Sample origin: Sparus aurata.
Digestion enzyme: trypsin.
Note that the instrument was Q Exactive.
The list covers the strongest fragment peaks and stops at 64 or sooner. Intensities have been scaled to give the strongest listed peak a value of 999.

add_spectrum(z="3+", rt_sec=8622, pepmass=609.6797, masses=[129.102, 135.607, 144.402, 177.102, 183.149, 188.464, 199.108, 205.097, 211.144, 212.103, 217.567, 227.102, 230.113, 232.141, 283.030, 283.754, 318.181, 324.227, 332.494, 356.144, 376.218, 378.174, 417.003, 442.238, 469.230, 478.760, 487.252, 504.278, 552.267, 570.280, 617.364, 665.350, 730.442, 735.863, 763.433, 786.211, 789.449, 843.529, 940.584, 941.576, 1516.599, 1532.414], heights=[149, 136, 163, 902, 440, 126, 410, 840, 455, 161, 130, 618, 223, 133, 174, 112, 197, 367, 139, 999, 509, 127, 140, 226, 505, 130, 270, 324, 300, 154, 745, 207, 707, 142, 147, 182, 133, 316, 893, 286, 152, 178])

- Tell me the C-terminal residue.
  Lysine (K).

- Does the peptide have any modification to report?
  No.

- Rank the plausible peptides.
  GFLPEELTPLILQTQK
Estimated confidence: 0.99

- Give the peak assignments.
  y3 at 376.218; y4 at 504.278; y5 at 617.364; y6 at 730.442; y7 at 843.529; y8 at 940.584; b2 at 205.097; b3 at 318.181; y1-H2O at 129.102; y4-NH3 at 487.252; a2 at 177.102; int(LP-CO) at 183.149; int(TP) at 199.108; int(LP) at 211.144; int(QT-H2O) at 212.103; int(PE) at 227.102; int(QT) at 230.113; int(PLI) at 324.227; int(PEE) at 356.144; int(LPEE) at 469.230; int(PEELT) at 570.280

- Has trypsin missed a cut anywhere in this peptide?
  No missed sites.

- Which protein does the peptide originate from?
  Electron transfer flavoprotein subunit alpha, mitochondrial (ETFA, A0A671XRW6), residues 146 to 161.

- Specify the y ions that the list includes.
  y3, y4, y5, y6, y7 and y8.